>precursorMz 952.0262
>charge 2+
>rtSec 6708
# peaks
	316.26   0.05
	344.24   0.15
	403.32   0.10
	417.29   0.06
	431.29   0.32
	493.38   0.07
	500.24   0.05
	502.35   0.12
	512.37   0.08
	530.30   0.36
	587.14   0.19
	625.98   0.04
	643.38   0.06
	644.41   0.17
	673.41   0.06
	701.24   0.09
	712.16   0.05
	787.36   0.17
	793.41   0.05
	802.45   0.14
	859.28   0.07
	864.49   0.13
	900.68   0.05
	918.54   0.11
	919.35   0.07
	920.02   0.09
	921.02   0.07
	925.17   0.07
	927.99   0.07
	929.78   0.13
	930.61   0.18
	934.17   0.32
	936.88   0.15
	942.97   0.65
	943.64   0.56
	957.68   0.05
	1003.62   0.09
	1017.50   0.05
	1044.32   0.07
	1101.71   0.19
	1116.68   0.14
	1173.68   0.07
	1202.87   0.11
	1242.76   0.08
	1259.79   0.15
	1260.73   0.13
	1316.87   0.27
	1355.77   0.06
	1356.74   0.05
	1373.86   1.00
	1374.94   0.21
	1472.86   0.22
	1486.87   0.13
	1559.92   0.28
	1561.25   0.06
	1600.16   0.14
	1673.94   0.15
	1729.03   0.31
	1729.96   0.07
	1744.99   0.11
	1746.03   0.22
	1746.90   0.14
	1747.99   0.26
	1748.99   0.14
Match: (tmt)-NSVGGGTGSGLGSLLLER
Estimated probability: 0.99
Mods: a TMT 6/10/11-plex tag on the N-terminus
Precursor error: +0.3 ppm
Bond coverage: 14 of 17
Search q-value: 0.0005
Source protein: Tubulin alpha chain (PAPYR_3322, A0ABQ8UMB2)
Location: 139-156
Neutral mass: 1902.038 Da
Cleavage: one end was not made by the enzyme
Order not shown by the fragments: G8-S9, L16-E17
Peaks accounted for: a1 316.26 | b1 344.24 | a2 403.32 | y3 417.29 | b2 431.29 | a3 502.35 | y4 or b3 530.30 | y5 643.38 | b5 644.41 | a6 673.41 | b7 802.45 | y8 900.68 | a9 918.54 | p-H2O^2 942.97 | y9 957.68 | b10 1003.62 | y11 1101.71 | b11 1116.68 | b12 1173.68 | y12 1202.87 | y13-NH3 or b13-H2O 1242.76 | y13 1259.79 | b13 1260.73 | y14 1316.87 | y15 1373.86 | y15 M+1 1374.94 | y16 1472.86 | b15 1486.87 | y17 1559.92 | b17 1729.03 | b17 M+1 1729.96

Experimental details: The sample was sourced from Paratrimastix pyriformis. The sample was digested using trypsin. These are CID spectra acquired on Orbitrap Fusion. Low-resolution MS/MS; allow 0.5 m/z on fragment masses.